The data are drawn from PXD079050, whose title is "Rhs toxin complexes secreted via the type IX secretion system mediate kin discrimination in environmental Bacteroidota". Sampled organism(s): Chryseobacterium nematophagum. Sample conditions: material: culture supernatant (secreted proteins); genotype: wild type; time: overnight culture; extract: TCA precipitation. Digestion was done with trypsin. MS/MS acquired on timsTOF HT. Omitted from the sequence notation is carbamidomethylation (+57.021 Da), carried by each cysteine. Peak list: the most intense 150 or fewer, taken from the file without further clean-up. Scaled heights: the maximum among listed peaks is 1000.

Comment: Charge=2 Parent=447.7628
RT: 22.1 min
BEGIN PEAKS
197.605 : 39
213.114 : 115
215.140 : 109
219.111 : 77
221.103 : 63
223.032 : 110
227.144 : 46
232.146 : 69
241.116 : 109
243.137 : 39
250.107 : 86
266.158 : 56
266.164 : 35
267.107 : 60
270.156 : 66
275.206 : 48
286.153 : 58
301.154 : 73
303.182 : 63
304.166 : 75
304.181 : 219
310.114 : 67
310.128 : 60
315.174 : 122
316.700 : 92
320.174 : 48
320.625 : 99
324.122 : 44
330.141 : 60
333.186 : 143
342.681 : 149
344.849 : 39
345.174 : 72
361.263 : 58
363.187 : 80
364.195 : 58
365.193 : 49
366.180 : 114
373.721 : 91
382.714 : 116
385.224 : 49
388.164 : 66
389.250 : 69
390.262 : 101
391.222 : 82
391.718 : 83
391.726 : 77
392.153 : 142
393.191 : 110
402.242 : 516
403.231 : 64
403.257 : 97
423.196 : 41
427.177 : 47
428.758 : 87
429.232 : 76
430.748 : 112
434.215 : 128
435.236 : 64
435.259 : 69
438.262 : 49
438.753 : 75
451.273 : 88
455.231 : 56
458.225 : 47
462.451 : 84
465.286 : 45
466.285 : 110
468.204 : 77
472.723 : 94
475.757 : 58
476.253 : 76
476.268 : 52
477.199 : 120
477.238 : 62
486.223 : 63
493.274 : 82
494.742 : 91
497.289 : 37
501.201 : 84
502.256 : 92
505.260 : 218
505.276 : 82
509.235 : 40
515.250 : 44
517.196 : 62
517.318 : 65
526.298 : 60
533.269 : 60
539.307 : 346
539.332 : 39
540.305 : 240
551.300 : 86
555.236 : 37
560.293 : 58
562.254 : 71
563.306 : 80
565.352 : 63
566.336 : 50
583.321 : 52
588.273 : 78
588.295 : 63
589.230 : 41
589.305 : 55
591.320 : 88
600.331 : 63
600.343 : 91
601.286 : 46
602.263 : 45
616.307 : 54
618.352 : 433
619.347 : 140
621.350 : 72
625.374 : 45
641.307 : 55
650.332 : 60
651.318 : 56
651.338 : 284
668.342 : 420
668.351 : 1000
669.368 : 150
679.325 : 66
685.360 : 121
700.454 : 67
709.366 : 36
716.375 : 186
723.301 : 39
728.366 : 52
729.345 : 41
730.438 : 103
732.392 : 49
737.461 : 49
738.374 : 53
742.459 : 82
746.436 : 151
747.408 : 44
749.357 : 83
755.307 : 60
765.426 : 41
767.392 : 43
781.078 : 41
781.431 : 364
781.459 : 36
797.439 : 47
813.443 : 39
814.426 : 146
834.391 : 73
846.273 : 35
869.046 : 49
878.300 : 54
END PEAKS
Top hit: LLEHVAGR
Est. probability: 98%
Runners-up: -
Calculated monoisotopic mass: 893.5083 Da; Precursor mass error: +3.1 ppm; Matched intensity: 23%; Backbone bonds with an ion: 5 of 7; Stretches of unproven order: A6-R8
Peak identities:
303.182,y3
402.242,y4
539.307,y5
270.156,y5++
668.351,y6
781.431,y7
391.222,y7++
493.274,b4
286.153,y3-NH3
385.224,y4-NH3
650.332,y6-H2O
651.318,y6-NH3
382.714,y7-NH3++
465.286,a4
438.753,prec-H2O++
365.193,int(HVAG)
366.180,int(EHV)
391.726,y7++ isotope